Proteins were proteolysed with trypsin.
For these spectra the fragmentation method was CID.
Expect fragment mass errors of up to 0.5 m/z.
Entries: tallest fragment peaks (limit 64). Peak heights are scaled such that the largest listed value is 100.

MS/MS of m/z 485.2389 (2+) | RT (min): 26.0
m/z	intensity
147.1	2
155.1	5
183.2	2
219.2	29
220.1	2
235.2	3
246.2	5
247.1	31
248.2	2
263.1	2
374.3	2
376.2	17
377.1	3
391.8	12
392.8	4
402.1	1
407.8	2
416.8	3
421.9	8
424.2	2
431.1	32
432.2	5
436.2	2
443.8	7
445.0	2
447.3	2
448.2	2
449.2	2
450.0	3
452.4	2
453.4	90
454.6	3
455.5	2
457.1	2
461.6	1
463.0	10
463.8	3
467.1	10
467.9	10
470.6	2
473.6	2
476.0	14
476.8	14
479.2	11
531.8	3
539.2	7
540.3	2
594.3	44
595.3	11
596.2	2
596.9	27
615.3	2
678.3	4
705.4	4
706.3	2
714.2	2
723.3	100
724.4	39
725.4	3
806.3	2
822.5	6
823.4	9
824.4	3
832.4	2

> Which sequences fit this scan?
M(+15.99)VEYGQVK
Match confidence: 99%

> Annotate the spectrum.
{"147.1": "y1", "219.2": "a2", "246.2": "y2", "247.1": "b2", "374.3": "y3", "376.2": "b3", "377.1": "b3 isotope", "431.1": "y4", "432.2": "y4 isotope", "539.2": "b4", "540.3": "b4 isotope", "594.3": "y5", "595.3": "y5 isotope", "596.2": "b5", "705.4": "y6-H2O", "723.3": "y6", "822.5": "y7", "823.4": "b7", "824.4": "b7 isotope"}

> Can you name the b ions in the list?
b2, b3, b4, b5 and b7.

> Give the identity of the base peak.
The peak at m/z 723.3 belongs to y6, i.e. the last 6 residues (EYGQVK), charge 1+.

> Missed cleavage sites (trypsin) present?
Count: 0.

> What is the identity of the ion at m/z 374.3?
The ion at m/z 374.3 is y3, corresponding to the last 3 residues (QVK), charge 1+.